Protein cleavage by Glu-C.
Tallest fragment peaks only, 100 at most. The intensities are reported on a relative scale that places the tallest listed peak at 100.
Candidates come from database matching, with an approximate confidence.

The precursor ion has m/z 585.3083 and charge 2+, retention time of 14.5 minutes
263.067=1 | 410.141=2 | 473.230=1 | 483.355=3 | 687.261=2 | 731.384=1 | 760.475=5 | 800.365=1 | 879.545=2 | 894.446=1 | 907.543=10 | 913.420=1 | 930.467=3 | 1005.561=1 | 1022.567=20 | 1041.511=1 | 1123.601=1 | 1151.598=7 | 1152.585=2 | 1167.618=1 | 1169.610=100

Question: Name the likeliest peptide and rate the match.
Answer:
- KKLIGGYFDE, very high

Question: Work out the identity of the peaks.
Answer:
* 687.261 = y6
* 760.475 = b7
* 879.545 = a8
* 907.543 = b8
* 913.420 = y8
* 1022.567 = b9
* 1041.511 = y9

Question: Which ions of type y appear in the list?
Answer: y6, y8 and y9.

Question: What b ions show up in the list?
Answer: b7, b8 and b9.

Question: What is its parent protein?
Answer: Eukaryotic peptide chain release factor subunit 1 (erfa-1, O16520), residues 292 to 301.

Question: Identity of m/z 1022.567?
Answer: For m/z 1022.567, the assignment is b9: the first 9 residues (KKLIGGYFD), charge 1+.